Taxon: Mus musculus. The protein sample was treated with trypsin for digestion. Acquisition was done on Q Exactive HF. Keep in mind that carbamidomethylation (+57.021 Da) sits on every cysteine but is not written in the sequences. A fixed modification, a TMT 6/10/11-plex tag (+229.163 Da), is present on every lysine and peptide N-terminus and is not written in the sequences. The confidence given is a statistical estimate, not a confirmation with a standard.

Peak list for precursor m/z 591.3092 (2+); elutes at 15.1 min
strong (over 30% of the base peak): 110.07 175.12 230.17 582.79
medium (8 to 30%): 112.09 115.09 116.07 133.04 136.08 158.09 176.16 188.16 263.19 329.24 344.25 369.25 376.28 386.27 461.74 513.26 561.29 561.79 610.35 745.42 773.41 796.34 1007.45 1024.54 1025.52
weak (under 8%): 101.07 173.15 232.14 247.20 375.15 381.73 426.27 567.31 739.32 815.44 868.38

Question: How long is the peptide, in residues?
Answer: The peptide is 8 residues long.

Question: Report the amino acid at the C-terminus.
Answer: R, that is, arginine.

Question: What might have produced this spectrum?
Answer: RGPSYCGR - very high

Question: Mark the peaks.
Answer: whole tag = 230.17; y1 = 175.12; p-NH3²⁺ = 582.79; y7 = 796.34; y1-NH3 = 158.09; immonium Y = 136.08; immonium R-NH3 = 112.09; b4-NH3 = 610.35; immonium C(cam) = 133.04; b1 = 386.27; b5-NH3 = 773.41; b2-NH3 = 426.27; y3-NH3 = 375.15; y6 = 739.32; y2 = 232.14

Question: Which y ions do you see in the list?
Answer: y1, y2, y6 and y7.

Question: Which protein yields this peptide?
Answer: Dysferlin (Dysf, Q9ESD7), residues 829 to 836.

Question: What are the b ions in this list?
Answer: b1.

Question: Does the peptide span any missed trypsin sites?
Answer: No cut occurred after R1, so the count is 1.